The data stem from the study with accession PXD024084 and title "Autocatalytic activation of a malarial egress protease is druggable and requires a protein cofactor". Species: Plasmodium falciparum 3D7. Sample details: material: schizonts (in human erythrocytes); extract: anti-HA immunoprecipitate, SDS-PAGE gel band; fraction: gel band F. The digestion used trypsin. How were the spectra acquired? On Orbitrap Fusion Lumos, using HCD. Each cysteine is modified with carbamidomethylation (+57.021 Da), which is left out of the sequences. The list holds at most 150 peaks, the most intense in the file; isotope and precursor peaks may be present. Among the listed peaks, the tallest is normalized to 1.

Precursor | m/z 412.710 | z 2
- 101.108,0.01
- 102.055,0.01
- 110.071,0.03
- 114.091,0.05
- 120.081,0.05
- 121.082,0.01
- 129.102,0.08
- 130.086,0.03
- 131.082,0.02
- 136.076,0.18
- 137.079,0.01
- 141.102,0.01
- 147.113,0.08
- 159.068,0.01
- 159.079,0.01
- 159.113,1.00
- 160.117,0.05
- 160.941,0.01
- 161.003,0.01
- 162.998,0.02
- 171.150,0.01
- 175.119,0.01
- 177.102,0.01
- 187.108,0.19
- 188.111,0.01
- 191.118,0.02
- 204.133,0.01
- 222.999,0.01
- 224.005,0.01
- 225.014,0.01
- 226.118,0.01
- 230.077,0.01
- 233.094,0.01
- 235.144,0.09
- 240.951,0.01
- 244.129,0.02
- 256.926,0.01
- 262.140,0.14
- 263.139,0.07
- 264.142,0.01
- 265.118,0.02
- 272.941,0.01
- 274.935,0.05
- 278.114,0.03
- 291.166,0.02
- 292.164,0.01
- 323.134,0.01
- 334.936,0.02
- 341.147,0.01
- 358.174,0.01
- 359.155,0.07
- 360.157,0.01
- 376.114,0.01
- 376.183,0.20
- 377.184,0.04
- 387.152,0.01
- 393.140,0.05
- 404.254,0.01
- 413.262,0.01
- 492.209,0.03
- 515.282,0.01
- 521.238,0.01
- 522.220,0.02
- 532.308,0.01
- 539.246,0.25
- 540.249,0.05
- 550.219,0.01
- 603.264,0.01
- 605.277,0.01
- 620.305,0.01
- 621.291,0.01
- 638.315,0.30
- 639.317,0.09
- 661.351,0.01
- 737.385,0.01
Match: SVVYNDK [99%]
Modified residues: none
Formula: C36H57N9O13
Theoretical neutral mass: 823.4076 Da
Matched intensity: 84%
Backbone bonds with an ion: 6 of 6
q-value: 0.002
From protein: Uncharacterized protein (PF3D7_0113200, B9ZSJ1)
Measured neutral mass: 823.405 Da
Residues whose order the peaks leave open: none
Peak labels: 101.108 imm(K); 129.102 y1-H2O; 130.086 y1-NH3; 136.076 imm(Y); 137.079 imm(Y)+i; 147.113 y1; 159.113 a2; 160.117 a2+i; 187.108 b2; 188.111 b2+i; 230.077 int(ND); 235.144 int(VY-CO); 244.129 y2-H2O; 262.140 y2; 263.139 int(VY); 264.142 int(VY)+i; 278.114 int(YN); 358.174 y3-H2O; 359.155 y3-NH3; 360.157 y3-NH3+i; 376.183 y3; 377.184 int(VYN); 393.140 int(YND); 492.209 int(VYND); 521.238 y4-H2O; 522.220 y4-NH3; 539.246 y4; 540.249 y4+i; 620.305 y5-H2O; 621.291 y5-NH3; 638.315 y5; 639.317 y5+i; 737.385 y6